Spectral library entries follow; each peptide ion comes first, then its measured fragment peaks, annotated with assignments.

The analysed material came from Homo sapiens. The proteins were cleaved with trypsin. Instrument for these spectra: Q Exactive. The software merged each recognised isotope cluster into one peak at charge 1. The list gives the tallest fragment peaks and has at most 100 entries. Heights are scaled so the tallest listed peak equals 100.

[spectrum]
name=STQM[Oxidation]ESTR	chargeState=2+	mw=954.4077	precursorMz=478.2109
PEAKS
147.113; 28
158.389; 16
161.092; 31 a2
168.815; 19
171.075; 21 b2-18
175.118; 24 y1
304.047; 48
363.196; 47 y3
387.725; 25
395.794; 29
402.415; 30
469.210; 31 parent-18^2
492.240; 42 y4
497.812; 27
503.630; 27
639.272; 100 y5
Confidence in the match: confident, 99%

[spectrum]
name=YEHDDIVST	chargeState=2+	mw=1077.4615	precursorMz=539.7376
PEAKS
147.112; 4
155.081; 2
156.076; 3
157.133; 3
158.092; 3
171.076; 34
171.113; 7
173.092; 3
173.128; 3
175.118; 14
182.080; 3
185.055; 3
185.092; 2
185.165; 8 internal IV-28
187.071; 2
187.107; 3 internal VS
187.144; 4
189.086; 48 y2-18
199.178; 2
200.103; 8
201.123; 7 internal DI-28
202.082; 4
203.102; 3
207.097; 38 y2
213.159; 2 internal IV
215.139; 7
221.129; 2
223.156; 2
225.098; 3 internal HD-28
229.118; 7 internal DI
230.076; 4
233.164; 3
239.102; 4
240.101; 3
241.080; 2
248.109; 2
249.097; 3 internal EH-18
249.159; 8
251.149; 4
253.092; 12 internal HD
262.161; 4
265.117; 10 a2
267.108; 4 internal EH
300.155; 4
301.158; 7
303.177; 5
327.131; 3
330.616; 2 b5^2
344.147; 3 internal DDI
350.111; 3
351.138; 2
357.173; 3
368.118; 23 internal HDD
373.160; 7
406.086; 2
412.160; 3 b3-18
416.263; 13
423.187; 2
426.161; 3
430.170; 16 b3
436.224; 3
453.210; 9
464.227; 3
479.148; 3
481.205; 12 internal HDDI
497.164; 7 internal EHDD
503.682; 3
504.240; 2
521.244; 2
531.292; 7
545.197; 11 b4
545.291; 2
557.920; 2
580.273; 10
610.244; 2
625.193; 2
642.211; 4 b5-18
644.366; 9
649.296; 2 y6
653.341; 3
660.223; 73 b5
676.859; 4
677.351; 3
684.386; 7
709.307; 6
740.893; 2
745.312; 29 a6
755.297; 3 b6-18
763.334; 3
773.307; 100 b6
802.399; 3
827.438; 2
844.374; 8
845.391; 3
854.374; 3
872.376; 36 b7
872.541; 3
880.414; 18
959.396; 2
1078.643; 26
Confidence in the match: confident, 99%

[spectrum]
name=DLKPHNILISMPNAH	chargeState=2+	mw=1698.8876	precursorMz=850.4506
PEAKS
147.397; 2
156.077; 40 y1
166.061; 1
189.495; 2
201.123; 3 a2
212.103; 5 internal PN
215.137; 3
227.114; 11 y2
231.244; 2
235.119; 20 internal PH
252.171; 2
283.139; 11 internal PNA
304.454; 2
341.155; 3 y3
349.163; 4 internal PHN
393.188; 3
421.184; 4 y4-17
438.208; 53 y4
462.246; 11 internal PHNI
483.202; 2
507.896; 2
557.317; 2 b10-18^2
569.247; 9 y5
575.329; 8 internal PHNIL
623.824; 8 y11^2
628.808; 3
656.281; 19 y6
663.349; 3 y12-18^2
688.412; 13 internal PHNILI
705.369; 2 b6
727.896; 3
769.363; 8 y7
792.936; 4 y14^2
818.443; 7 b7
836.395; 3
841.942; 3 parent-17^2
882.450; 13 y8
898.945; 3
906.487; 5
907.476; 3
931.541; 4 b8
995.533; 4 y9
1044.619; 15 b9
1089.572; 3
1109.574; 11 y10
1110.599; 4
1131.644; 4 b10
1189.633; 3
1220.078; 5
1244.684; 5 b11-18
1246.655; 4
1262.705; 15 b11
1263.679; 9
1334.674; 15
1343.684; 72 y12
1471.787; 11 y13
1473.801; 4 b13
1544.821; 11 b14
1545.794; 8
1699.893; 100 parent
2007.984; 17
2337.091; 9
Confidence in the match: confident, 99%

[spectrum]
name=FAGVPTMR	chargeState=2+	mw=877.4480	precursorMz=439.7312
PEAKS
158.092; 4 y1-17
175.119; 10 y1
181.096; 2 internal PT-18
191.117; 35 a2
199.107; 2 internal PT
199.180; 1
200.139; 1
203.118; 4
219.112; 23 b2
233.093; 1 internal TM
251.121; 2
267.149; 1
276.133; 31 b3
276.162; 1
289.131; 4 y2-17
306.158; 1 y2
342.155; 2
347.207; 10
385.256; 7
407.207; 3 y3
455.183; 1
460.233; 2
486.248; 4 y4-18
487.232; 19 y4-17
504.258; 100 y4
601.326; 5
603.329; 1 y5
650.381; 1
659.272; 2
660.347; 75 y6
731.384; 32 y7
Confidence in the match: confident, 99%

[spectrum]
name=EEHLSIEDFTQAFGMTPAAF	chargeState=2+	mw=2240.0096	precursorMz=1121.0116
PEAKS
141.102; 19 internal PA-28
148.993; 2
153.543; 2
159.092; 3
166.086; 6 y1
169.097; 38 internal PA
188.034; 3
199.106; 5 internal TP
201.334; 3
212.102; 3 internal TQ-18
230.112; 5 internal TQ
237.123; 9 y2
240.134; 42 internal PAA
270.144; 7 internal TPA
275.125; 3
341.182; 6 internal TPAA
378.136; 5 b3-18
386.087; 4
396.149; 6 b3
405.211; 100 y4
506.256; 24 y5
509.239; 5 b4
511.232; 5
578.258; 7 b5-18
587.254; 5
593.341; 4
596.262; 5 b5
700.821; 4 b12^2
838.383; 6 b7
869.684; 5
935.419; 6 b8-18
953.424; 18 b8
1100.494; 5 b9
1183.541; 5 b10-18
1201.528; 6 b10
1202.554; 6
1251.623; 6
1311.589; 14 b11-18
1330.630; 7
1400.627; 35 b12
1463.684; 18
1547.686; 35 b13
1549.282; 6
1562.403; 7
1604.721; 15 b14
1735.753; 23 b15
1793.720; 6
1818.797; 20 b16-18
1819.771; 16 b16-17
1836.804; 28 b16
2172.908; 7
2248.591; 5
Confidence in the match: confident, 99%

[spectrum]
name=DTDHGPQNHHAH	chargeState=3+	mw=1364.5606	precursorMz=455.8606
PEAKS
143.978; 2
144.066; 18
155.082; 3 internal GP
156.077; 58 y1
166.199; 3
171.467; 3
181.109; 3
189.088; 15 a2
199.072; 15 b2-18
209.104; 16 y2-18
217.084; 3 b2
224.495; 3
227.115; 19 y2
251.120; 4 y4^2
253.094; 15 internal DH
275.407; 3
276.890; 3
292.955; 3
310.006; 4
345.496; 6 y9^3
364.173; 21 y3
383.838; 5 y10^3
417.519; 26 y11^3
441.180; 15
450.515; 7
469.166; 6 b4
484.983; 4
501.232; 5 y4
517.739; 16 y9^2
526.188; 14 b5
534.241; 4
570.234; 7 b10^2
575.761; 5
605.762; 6 b11^2
671.298; 6
865.348; 7 b8
897.407; 41 y8
1003.403; 6
1228.526; 21
1330.532; 17
1347.555; 34
1365.571; 100 parent
Confidence in the match: confident, 99%